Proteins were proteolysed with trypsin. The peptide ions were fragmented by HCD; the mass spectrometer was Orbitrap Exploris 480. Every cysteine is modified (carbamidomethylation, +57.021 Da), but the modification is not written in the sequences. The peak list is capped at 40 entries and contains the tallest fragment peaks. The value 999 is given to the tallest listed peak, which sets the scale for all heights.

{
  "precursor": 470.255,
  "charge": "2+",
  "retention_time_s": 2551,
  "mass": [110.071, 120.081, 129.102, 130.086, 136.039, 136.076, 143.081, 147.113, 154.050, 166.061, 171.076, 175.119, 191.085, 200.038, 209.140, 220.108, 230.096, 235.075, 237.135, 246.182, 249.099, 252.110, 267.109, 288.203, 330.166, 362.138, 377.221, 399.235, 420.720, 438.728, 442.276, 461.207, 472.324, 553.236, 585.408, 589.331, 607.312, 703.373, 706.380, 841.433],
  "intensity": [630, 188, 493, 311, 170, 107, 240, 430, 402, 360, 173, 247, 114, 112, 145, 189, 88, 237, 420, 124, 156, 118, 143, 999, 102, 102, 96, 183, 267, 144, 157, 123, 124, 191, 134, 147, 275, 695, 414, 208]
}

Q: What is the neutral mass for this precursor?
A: With 1.00728 as the proton mass, (m/z − 1.00728) × 2 = 938.495 Da.

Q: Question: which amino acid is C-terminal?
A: Arginine, written R.

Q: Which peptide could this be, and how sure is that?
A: VHNSVDIR - 99%

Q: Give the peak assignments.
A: 110.07: immonium H; 175.12: y(1); 209.14: a(2); 237.14: b(2); 288.20: y(2); 420.72: y(7) 2+; 589.33: y(5); 703.37: y(6)